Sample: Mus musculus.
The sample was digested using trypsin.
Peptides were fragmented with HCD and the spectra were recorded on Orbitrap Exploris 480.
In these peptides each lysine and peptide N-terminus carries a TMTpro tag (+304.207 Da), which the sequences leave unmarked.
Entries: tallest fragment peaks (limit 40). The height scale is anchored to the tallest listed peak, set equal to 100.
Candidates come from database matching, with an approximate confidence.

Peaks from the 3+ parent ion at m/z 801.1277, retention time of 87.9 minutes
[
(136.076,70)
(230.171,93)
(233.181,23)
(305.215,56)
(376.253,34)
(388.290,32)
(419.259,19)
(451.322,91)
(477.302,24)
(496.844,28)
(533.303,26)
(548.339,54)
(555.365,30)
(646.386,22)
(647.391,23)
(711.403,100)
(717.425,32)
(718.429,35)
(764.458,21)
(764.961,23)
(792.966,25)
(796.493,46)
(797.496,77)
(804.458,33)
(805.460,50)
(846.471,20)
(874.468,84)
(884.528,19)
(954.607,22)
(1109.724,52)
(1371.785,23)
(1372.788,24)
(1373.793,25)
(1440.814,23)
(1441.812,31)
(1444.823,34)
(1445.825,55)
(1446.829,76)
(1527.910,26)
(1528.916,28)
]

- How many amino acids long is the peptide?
  13 amino acid residues.

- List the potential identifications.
  ATAYYPSSFPEKK (very strong, 99%)

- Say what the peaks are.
  Y immonium at 136.076; tag ion at 305.215; b1 at 376.253; y1 at 451.322; b2 at 477.302; b3 at 548.339; y4++ at 555.365; b4 at 711.403; y8++ at 764.458; y8++ M+1 at 764.961; a5 at 846.471; b5 at 874.468; y4 at 1109.724; y8 at 1527.910; y8 M+1 at 1528.916

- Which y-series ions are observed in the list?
  y1, y4 and y8.

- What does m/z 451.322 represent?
  m/z 451.322 is labelled y1, which refers to the last residue (K), charge 1+.